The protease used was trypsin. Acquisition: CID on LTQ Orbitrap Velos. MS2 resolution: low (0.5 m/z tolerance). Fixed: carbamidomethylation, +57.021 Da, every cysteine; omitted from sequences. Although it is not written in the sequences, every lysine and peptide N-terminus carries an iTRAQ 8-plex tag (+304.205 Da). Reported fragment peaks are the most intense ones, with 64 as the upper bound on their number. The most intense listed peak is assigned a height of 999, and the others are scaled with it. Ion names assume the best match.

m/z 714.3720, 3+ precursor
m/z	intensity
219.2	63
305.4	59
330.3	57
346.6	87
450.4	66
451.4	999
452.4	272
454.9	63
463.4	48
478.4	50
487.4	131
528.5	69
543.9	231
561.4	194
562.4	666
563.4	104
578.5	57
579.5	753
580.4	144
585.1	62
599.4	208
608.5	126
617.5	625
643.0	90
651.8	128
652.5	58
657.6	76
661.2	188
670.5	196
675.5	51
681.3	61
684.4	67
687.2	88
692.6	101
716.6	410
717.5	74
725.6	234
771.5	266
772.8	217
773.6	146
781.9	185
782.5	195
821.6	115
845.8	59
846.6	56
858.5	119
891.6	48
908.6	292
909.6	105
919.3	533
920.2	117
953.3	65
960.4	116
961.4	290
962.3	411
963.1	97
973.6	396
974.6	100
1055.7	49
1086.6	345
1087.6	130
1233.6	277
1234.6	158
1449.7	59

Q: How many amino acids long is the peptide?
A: It contains 13 residues.

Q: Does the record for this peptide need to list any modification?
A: Yes; oxidation on M2 and oxidation on M8.

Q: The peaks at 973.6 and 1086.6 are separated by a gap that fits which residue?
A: Gap 113.0: leucine or isoleucine (L/I), residue mass 113.1.

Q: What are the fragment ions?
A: y1 451.4 | y5^2 454.9 | b6-H2O^2 478.4 | b6^2 487.4 | y6^2 528.5 | b7^2 543.9 | y2-H2O 561.4 | y2-NH3 562.4 | y2-NH3 iso1 563.4 | y2 579.5 | y2 iso1 580.4 | y7^2 585.1 | b2 599.4 | b8-H2O^2 608.5 | b8^2 617.5 | b9^2 661.2 | b3 670.5 | y3-NH3 675.5 | y3 692.6 | b10-H2O^2 716.6 | b10^2 725.6 | b4 771.5 | b11^2 781.9 | y4 821.6 | b5 858.5 | y5-NH3 891.6 | y5 908.6 | y5 iso1 909.6 | b6 973.6 | b6 iso1 974.6 | y6 1055.7 | b7 1086.6 | b7 iso1 1087.6 | b8 1233.6 | b8 iso1 1234.6 | b10 1449.7

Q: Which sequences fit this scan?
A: FM[Oxidation]ATSDLM[Oxidation]SELQK (99%)